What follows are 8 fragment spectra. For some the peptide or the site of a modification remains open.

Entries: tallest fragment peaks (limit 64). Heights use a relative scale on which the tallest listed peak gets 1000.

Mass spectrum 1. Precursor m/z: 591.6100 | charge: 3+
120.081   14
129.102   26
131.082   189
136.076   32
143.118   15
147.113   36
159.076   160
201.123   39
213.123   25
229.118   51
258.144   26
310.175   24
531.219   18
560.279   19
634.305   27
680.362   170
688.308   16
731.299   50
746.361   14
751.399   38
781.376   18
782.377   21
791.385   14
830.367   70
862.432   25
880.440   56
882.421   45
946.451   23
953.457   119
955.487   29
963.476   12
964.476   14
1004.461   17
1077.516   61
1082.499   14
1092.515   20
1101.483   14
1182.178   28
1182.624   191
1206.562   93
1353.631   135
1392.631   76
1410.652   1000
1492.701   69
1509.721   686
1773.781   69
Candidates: unidentified

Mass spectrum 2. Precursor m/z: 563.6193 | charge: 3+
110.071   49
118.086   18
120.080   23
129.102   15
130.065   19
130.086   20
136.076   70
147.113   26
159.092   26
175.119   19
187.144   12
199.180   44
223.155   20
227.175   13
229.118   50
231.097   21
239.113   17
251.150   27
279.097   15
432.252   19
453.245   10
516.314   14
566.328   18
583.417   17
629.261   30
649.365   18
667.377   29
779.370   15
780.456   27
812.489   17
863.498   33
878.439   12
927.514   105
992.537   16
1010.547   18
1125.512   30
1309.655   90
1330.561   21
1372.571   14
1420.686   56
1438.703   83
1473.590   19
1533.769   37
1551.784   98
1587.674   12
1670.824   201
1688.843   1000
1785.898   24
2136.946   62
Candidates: none found

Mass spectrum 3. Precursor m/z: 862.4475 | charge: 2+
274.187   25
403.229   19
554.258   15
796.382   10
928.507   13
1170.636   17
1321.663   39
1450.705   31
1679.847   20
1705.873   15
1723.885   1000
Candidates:
  AVFVDLEPTVIDEVR, carrying a sodium ion in place of a proton (+21.982 Da) at an undetermined site | tentative, 40%
Assignments:
precursor: 1723.885
b12: 1321.663
b13: 1450.705
y2: 274.187
y3: 403.229
y10: 1170.636
b5: 554.258
y8: 928.507
b7: 796.382

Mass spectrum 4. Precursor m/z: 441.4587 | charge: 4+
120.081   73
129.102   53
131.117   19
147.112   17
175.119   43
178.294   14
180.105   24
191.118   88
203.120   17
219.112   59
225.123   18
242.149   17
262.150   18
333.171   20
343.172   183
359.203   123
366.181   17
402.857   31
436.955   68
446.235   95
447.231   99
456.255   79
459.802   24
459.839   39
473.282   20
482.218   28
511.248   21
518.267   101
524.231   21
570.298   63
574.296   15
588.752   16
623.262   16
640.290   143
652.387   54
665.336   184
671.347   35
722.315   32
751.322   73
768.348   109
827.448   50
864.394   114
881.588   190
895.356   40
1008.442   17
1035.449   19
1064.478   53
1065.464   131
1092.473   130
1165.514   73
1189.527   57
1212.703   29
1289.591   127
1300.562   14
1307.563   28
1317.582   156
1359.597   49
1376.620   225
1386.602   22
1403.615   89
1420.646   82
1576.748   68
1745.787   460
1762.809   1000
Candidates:
  RADLNQGIGEPQSPSR and a calcium ion in place of two protons (+37.947 Da), position not fixed by the fragments | fairly confident, 90%
Assignments:
precursor: 1762.809
b3: 343.172
b12: 1317.582
y10: 1065.464
b10: 1092.473
a12: 1289.591
y3: 359.203
y4: 446.235
y13-NH3: 1403.615
y13: 1420.646
b4: 456.255
precursor-H2O(4+): 436.955
b5: 570.298
b11: 1189.527
a10: 1064.478
y1: 175.119
y8: 895.356
y6: 671.347
y12: 1307.563
y3(2+): 180.105
b13-H2O: 1386.602
y10-H2O(2+): 524.231
y2: 262.150
y9: 1008.442
y11-NH3(2+): 588.752
y5: 574.296
b12-NH3: 1300.562

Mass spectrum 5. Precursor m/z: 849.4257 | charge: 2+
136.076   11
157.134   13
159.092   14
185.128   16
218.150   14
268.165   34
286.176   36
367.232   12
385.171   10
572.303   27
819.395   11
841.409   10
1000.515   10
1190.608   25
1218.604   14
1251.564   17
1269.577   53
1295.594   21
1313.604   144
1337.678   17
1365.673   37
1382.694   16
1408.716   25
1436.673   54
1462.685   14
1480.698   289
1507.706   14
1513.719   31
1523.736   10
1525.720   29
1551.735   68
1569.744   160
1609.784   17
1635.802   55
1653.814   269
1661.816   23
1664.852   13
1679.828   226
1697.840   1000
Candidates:
  ALTVPELTQQVFDAK, carrying a calcium ion in place of two protons (+37.947 Da) at an undetermined site | fairly confident, 90%
Assignments:
precursor: 1697.840
b13: 1480.698
y11: 1313.604
b14: 1551.735
b12: 1365.673
b3: 286.176
b3-H2O: 268.165
y13: 1513.719
a11: 1190.608
y11-H2O: 1295.594
y14-NH3: 1609.784
a12: 1337.678
b2: 185.128
b11: 1218.604
y2: 218.150
b13-H2O: 1462.685
a2: 157.134
b4-H2O: 367.232
a14: 1523.736

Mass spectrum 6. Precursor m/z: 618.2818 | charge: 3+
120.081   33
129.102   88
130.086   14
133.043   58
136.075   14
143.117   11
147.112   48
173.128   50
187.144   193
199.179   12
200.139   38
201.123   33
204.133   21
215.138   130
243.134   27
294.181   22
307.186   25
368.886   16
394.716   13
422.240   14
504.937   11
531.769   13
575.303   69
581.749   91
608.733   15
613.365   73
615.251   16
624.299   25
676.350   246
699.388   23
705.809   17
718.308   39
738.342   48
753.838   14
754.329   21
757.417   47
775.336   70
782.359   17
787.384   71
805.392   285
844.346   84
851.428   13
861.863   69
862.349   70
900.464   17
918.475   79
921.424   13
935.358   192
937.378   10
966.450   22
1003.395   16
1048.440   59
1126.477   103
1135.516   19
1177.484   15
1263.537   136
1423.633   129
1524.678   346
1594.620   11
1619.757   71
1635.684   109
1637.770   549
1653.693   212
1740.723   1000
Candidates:
  KMEDS(fo)VGC(cam)LETAEEVK | doubtful, 35%
Assignments:
y7: 805.392
y6: 676.350
b8: 935.358
y1-H2O: 129.102
y8: 918.475
y7-H2O: 787.384
y5: 575.303
b9: 1048.440
Imm-C(cam): 133.043
y1: 147.112
b6: 718.308
y8-H2O: 900.464
b10: 1177.484
y1-NH3: 130.086

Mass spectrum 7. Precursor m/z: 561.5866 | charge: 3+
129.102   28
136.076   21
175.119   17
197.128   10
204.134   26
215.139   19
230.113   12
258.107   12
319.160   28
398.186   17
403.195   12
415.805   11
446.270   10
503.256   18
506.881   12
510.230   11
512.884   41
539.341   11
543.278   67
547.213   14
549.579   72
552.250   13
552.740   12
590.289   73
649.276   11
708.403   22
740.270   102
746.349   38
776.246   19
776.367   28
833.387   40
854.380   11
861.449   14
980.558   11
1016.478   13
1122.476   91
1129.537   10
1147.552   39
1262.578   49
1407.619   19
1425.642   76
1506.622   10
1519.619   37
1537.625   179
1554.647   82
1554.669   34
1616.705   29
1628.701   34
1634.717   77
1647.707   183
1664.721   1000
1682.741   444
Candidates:
  QEYDESGPSIVHRK, carrying a calcium ion in place of two protons (+37.947 Da) at an undetermined site | tentative, 40%
Assignments:
precursor: 1682.741
y12: 1425.642
y11: 1262.578
y10: 1147.552
b13-NH3: 1519.619
y1-H2O: 129.102
Imm-Y: 136.076
y12-H2O: 1407.619
a2: 230.113
b2: 258.107
y9: 980.558
y4: 539.341
y10-H2O: 1129.537

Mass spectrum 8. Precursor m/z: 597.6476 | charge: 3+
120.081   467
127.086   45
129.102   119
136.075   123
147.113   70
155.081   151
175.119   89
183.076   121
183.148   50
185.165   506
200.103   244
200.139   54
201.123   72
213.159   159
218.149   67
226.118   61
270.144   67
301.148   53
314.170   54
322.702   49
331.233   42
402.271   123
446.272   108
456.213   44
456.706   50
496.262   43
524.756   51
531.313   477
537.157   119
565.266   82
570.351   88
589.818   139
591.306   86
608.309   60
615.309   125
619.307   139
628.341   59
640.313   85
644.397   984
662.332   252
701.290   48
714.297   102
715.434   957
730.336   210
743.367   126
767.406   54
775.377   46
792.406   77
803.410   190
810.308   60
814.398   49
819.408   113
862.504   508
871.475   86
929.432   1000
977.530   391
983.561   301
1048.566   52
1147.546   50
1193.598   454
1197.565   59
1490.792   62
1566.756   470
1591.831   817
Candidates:
  AQTK(cam)EQADFAIEALAK | tentative, 55%
  AQTKE(cam)QADFAIEALAK | doubtful, 15%
  AQTK(cam)EQADFALEALAK | doubtful, 5%
Assignments (first sequence):
b8: 929.432
y6: 644.397
y7: 715.434
y14: 1591.831
y8: 862.504
y5: 531.313
Imm-F: 120.081
y9: 977.530
b2: 200.103
b6: 743.367
b5: 615.309
y4: 402.271
b2-NH3: 183.076
y1-H2O: 129.102
b10-H2O(2+): 565.266
y2-NH3: 201.123
y1: 147.113
y2: 218.149
y13: 1490.792
y2-H2O: 200.139
AIE internal: 314.170
b3: 301.148
y10: 1048.566
b10: 1147.546
b8-NH3(2+): 456.706
b7: 814.398
y6(2+): 322.702
b8-H2O(2+): 456.213
y3: 331.233

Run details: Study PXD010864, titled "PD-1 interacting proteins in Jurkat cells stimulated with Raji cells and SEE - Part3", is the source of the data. This one is from Homo sapiens. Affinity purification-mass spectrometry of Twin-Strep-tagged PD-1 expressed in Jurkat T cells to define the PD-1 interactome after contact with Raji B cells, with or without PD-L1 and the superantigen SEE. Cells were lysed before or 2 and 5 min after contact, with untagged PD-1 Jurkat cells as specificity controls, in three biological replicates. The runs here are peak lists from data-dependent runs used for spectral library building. The proteins were cleaved with trypsin. Tandem mass spectra were obtained on Orbitrap Fusion Lumos. Processing: isotope clusters collapsed and converted to charge 1; other peaks left as measured.